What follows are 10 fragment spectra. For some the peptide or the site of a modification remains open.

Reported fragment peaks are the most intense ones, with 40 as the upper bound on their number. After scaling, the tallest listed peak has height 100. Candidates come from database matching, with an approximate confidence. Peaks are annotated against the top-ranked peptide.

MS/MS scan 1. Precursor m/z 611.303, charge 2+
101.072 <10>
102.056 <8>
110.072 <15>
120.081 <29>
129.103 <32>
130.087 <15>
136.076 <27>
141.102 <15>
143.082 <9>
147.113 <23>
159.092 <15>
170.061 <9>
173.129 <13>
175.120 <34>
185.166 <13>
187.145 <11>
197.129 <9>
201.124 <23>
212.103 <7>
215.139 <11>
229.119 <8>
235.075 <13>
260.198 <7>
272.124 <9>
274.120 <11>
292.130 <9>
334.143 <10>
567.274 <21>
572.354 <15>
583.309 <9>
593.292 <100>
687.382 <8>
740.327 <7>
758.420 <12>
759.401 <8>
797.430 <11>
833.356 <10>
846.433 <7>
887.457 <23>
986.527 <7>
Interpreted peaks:
mz,ion
147.11,y1 +K
759.40,y7
846.43,y8 +S
229.12,b2 +LD
129.10,y1-H2O
130.09,y1-NH3
583.31,y5-H2O
201.12,a2
102.06,imm E
120.08,imm F
Top hit: LDFSSAEPEVK (confidence 0.90)
Formula: C54H84N12O20
Share of listed intensity explained: 26%
Bond coverage: 4 of 10
Another precursor seems to contribute: M(+15.99)SVEADINGLR/2 at m/z 610.80, with y1 175.12, b2 235.08, b3 334.14, y5 572.35, y6 687.38, y7 758.42, y8 887.46, y9 986.53

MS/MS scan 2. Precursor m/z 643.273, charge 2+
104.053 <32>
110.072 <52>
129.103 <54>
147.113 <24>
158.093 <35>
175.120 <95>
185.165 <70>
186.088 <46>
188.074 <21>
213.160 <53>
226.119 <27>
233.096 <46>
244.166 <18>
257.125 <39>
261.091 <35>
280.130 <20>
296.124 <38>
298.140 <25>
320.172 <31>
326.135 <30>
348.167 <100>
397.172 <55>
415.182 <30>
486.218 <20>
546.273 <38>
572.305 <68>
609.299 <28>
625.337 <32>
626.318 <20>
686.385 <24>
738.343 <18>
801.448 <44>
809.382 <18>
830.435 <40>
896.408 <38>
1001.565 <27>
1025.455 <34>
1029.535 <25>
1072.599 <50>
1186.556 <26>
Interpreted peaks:
mz,ion
175.12,y1 +R
609.30,y5
738.34,y6 +E
809.38,y7 +A
896.41,y8 +S
1025.46,y9 +E
261.09,b2 +ME
158.09,y1-NH3
233.10,a2
104.05,imm M
Top hit: MEESAEYEAAR (confidence 0.99)
Formula: C52H80N14O22S
Share of listed intensity explained: 25%
Bond coverage: 6 of 10

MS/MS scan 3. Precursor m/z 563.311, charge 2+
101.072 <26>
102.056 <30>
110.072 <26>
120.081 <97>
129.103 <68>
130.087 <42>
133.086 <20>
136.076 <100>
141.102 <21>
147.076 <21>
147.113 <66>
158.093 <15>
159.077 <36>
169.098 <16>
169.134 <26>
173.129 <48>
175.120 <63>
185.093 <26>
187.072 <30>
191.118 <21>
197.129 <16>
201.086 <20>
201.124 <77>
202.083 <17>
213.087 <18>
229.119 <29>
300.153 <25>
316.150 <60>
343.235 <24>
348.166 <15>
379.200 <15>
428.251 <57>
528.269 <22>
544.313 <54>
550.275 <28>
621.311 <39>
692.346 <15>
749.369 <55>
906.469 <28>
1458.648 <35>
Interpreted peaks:
mz,ion
147.11,y1 +K
343.24,y3 +PV
213.09,b2 +DP
129.10,y1-H2O
130.09,y1-NH3
185.09,a2
101.07,imm Q
102.06,imm E
Top hit: DPQELVTPVK (confidence 0.90)
Formula: C50H84N12O17
Share of listed intensity explained: 21%
Bond coverage: 3 of 9

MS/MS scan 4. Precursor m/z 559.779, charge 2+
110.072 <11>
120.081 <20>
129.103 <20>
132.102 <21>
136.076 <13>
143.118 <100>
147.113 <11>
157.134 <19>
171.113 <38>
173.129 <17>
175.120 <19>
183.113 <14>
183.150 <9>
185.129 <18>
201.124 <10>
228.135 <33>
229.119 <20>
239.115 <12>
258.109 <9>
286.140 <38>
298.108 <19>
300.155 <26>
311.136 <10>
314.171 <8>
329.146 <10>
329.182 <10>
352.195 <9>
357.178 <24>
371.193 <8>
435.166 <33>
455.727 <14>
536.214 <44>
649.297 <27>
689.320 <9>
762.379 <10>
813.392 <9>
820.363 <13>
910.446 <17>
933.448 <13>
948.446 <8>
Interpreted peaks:
mz,ion
175.12,y1 +R
649.30,y5
762.38,y6 +I
357.18,b3 +ELN
329.18,a3
Top hit: ELNIDMEVR (confidence 0.90)
Formula: C46H79N13O17S
Share of listed intensity explained: 12%
Bond coverage: 3 of 8

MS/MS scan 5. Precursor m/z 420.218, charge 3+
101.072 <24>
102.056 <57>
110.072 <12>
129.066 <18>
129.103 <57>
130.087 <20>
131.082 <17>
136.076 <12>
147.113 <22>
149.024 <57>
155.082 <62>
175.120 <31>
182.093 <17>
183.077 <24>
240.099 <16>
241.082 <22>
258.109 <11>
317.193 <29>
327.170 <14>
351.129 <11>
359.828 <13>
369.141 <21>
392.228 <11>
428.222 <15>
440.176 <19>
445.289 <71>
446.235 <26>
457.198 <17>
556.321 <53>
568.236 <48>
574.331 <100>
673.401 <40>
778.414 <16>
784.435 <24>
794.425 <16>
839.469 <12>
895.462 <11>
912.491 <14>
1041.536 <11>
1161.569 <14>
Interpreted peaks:
mz,ion
147.11,y1 +K
445.29,y4 +AAR
574.33,y5 +E
673.40,y6 +V
129.10,y1-H2O
130.09,y1-NH3
556.32,y5-H2O
784.44,y7-NH3
392.23,y7-H2O 2+
912.49,y8-H2O
1041.54,y9-H2O
182.09,b2-H2O
183.08,b2-NH3
440.18,b4-H2O
568.24,b5-H2O
101.07,a1
240.10,int(EQ-H2O)
258.11,int(EQ)
428.22,int(EAAR)
102.06,imm E
Top hit: QAEEQVEAARK (confidence 0.90)
Formula: C51H87N17O20
Share of listed intensity explained: 60%
Bond coverage: 4 of 10

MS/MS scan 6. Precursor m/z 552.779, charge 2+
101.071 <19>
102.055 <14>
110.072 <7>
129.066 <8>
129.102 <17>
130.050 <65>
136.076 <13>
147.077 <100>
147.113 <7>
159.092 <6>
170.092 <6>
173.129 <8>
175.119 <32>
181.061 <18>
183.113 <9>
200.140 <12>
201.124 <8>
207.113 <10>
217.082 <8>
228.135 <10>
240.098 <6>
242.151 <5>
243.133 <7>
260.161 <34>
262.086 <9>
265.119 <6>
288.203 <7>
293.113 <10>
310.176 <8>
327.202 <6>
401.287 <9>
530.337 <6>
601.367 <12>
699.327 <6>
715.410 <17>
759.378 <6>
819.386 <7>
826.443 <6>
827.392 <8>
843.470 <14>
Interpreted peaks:
mz,ion
175.12,y1 +R
288.20,y2 +I
401.29,y3 +I
601.37,y5 +AE
715.41,y6 +N
843.47,y7 +Q
262.09,b2 +NM(+15.99)
826.44,y7-NH3
101.07,imm Q
102.06,imm E
Top hit: NM(+15.99)QNAEIIR (confidence 0.99)
Formula: C44H77N15O16S
Share of listed intensity explained: 24%
Bond coverage: 6 of 8

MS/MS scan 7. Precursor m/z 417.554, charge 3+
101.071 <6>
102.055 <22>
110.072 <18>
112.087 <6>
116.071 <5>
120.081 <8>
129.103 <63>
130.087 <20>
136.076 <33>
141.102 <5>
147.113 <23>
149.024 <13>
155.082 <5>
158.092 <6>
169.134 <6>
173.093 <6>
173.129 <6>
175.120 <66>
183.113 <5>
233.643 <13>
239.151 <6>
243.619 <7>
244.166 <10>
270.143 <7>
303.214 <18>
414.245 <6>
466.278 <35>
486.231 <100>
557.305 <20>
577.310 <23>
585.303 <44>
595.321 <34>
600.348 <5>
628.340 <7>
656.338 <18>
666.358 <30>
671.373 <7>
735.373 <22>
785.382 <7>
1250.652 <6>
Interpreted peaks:
mz,ion
175.12,y1 +R
303.21,y2 +K
466.28,y3 +Y
233.64,y3 2+
595.32,y4 +E
666.36,y5 +A
486.23,b4
243.62,b4 2+
585.30,b5 +V
656.34,b6 +A
785.38,b7 +E
158.09,y1-NH3
577.31,y4-H2O
239.15,b2-NH3
557.31,a5
628.34,a6
1250.65,prec
102.06,imm E
112.09,imm R-NH3
136.08,imm Y
Top hit: VRDDVAEYKR (confidence 0.99)
Formula: C53H87N17O18
Share of listed intensity explained: 67%
Bond coverage: 6 of 9

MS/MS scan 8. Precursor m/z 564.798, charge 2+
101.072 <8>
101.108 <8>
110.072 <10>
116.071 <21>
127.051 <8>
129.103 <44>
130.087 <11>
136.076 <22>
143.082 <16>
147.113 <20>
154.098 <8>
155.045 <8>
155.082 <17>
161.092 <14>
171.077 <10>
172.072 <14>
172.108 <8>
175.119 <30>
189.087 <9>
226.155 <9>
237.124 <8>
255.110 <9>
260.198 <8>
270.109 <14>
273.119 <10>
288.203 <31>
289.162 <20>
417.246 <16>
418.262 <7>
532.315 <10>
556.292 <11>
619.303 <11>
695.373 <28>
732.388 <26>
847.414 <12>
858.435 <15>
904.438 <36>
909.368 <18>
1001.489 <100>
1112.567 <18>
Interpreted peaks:
mz,ion
147.11,y1 +K
260.20,y2 +I
129.10,y1-H2O
130.09,y1-NH3
101.07,a1
172.11,a2
556.29,prec-NH3 2+
101.11,imm K
Top hit: QAPDNEITIK (confidence 0.60)

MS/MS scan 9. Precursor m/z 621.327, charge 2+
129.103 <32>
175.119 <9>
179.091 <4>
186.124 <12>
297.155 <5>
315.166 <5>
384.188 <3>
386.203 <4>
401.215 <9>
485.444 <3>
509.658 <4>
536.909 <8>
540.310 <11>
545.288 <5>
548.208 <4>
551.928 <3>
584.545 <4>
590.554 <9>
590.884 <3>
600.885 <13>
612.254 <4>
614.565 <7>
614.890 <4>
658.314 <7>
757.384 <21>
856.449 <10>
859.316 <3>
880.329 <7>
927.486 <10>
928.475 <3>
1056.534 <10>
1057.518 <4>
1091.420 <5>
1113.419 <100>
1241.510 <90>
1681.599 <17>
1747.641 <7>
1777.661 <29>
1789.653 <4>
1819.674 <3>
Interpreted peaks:
mz,ion
175.12,y1 +R
401.22,y3 +PE
658.31,y5 +QE
757.38,y6 +V
856.45,y7 +V
927.49,y8 +A
1056.53,y9 +E
186.12,b2 +GK
315.17,b3 +E
386.20,b4 +A
384.19,y3-NH3
297.16,b3-H2O
Top hit: GKEAVVQEPER (confidence 0.99)
Formula: C52H88N16O19
Share of listed intensity explained: 21%
Bond coverage: 7 of 10

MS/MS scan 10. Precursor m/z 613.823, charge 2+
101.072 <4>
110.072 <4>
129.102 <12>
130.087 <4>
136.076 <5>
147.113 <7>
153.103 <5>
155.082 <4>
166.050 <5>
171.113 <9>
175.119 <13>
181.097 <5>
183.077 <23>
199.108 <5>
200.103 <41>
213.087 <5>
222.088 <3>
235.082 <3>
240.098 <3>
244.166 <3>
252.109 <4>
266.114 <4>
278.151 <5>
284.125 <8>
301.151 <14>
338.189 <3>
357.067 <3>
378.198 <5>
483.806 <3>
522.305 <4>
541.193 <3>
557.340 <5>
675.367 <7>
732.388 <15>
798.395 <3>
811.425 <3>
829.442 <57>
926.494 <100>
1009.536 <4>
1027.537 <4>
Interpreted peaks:
mz,ion
147.11,y1 +K
378.20,y4 +SGS
675.37,y7 +PSL
338.19,y7 2+
732.39,y8 +G
829.44,y9 +P
926.49,y10 +P
1027.54,y11 +T
200.10,b2 +AQ
301.15,b3 +T
129.10,y1-H2O
130.09,y1-NH3
811.43,y9-H2O
1009.54,y11-H2O
183.08,b2-NH3
284.13,b3-NH3
155.08,int(PG)
171.11,int(TP-CO)
181.10,int(TP-H2O)
199.11,int(TP)
101.07,imm Q
Top hit: AQTPPGPSLSGSK (confidence 0.99)
Formula: C52H87N15O19
Share of listed intensity explained: 80%
Bond coverage: 7 of 12

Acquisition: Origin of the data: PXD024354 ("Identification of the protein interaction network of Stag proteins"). The biological material was derived from Homo sapiens. Enzyme: trypsin. The peptides were measured on Q Exactive. The software merged each recognised isotope cluster into one peak at charge 1.